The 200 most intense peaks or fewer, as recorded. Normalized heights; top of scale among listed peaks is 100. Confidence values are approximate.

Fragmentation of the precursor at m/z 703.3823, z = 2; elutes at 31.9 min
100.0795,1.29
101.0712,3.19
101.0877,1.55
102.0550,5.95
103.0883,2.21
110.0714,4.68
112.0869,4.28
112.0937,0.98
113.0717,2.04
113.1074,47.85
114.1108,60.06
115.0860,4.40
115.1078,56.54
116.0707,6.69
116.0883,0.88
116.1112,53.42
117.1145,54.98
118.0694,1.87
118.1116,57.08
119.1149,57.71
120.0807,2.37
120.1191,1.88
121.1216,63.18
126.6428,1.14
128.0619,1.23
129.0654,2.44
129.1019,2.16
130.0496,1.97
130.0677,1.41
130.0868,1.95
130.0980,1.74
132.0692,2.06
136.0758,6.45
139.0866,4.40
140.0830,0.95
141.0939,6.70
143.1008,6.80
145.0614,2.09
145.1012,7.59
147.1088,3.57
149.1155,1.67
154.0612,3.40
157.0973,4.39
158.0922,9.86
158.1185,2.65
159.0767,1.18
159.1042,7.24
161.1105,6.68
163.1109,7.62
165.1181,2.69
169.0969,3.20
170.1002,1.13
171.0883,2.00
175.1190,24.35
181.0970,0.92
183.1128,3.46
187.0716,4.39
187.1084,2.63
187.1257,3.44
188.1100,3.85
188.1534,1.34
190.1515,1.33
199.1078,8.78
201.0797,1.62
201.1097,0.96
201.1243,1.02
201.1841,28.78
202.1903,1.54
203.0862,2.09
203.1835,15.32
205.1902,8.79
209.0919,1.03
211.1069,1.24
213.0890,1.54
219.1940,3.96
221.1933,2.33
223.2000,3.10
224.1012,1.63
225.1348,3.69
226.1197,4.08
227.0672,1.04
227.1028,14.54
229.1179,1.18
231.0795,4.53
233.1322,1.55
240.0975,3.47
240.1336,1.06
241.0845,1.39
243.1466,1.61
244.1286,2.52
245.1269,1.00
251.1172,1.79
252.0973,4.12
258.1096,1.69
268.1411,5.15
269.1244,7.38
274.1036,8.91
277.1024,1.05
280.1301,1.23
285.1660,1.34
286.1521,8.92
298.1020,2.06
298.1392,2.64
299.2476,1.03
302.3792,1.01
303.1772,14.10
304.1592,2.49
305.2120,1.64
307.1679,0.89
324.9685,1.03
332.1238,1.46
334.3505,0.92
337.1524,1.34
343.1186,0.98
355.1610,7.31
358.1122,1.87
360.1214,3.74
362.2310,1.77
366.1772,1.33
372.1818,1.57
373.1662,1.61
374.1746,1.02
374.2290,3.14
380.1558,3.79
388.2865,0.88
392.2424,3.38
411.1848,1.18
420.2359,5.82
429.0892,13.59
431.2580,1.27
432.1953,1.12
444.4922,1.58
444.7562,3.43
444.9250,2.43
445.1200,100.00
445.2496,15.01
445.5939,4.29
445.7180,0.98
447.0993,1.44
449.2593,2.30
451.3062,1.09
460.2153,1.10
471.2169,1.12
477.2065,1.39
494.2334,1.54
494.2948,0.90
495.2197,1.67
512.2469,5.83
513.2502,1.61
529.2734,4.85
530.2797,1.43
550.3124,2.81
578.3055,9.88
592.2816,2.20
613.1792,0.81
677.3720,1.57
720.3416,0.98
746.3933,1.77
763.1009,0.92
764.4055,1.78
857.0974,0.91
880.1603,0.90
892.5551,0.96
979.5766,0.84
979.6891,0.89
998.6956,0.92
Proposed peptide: [iTRAQ8plex]-SGEVSLPEQR
Assignment confidence: near certain
Alternative assignments: none close
Modifications: an iTRAQ 8-plex tag on the N-terminus | Calculated monoisotopic mass: 1404.7516 Da | Matched intensity: 52% | Cleavages seen: 8 of 9 | Source protein: Immunoglobulin superfamily member 5 (Igsf5, Q5VJ70) | Position in protein: 323-332 | Observed mass: 1404.750 Da
Identified fragments: 121.1216 reporter, 114.1108 reporter, 119.1149 reporter, 118.1116 reporter, 115.1078 reporter, 117.1145 reporter, 116.1112 reporter, 113.1074 reporter, 175.1190 y1, 303.1772 y2, 578.3055 b3, 158.0922 y1-NH3, 286.1521 y2-NH3, 102.0550 immonium E, 512.2469 y4-NH3, 529.2734 y4, 112.0869 immonium R-NH3, 392.2424 b1, 101.0712 immonium Q, 550.3124 a3, 449.2593 b2, 120.1191 reporter, 764.4055 b5, 746.3933 b5-H2O, 305.2120 tag ion, 513.2502 y4-NH3 isotope, 677.3720 b4, 530.2797 y4 isotope, 285.1660 y2-H2O, 431.2580 b2-H2O

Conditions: The sample comes from Rattus rattus. Proteins digested, iTRAQ 8-plex labelled, pooled, fractionated by liquid chromatography (fractions each run separately), analysed by LC-MS/MS on LTQ Orbitrap Velos. Experimental condition: material: INS-1E insulinoma cells; strain: INS-1E. The protease here was trypsin. Fragmentation: HCD; instrument: LTQ Orbitrap Velos.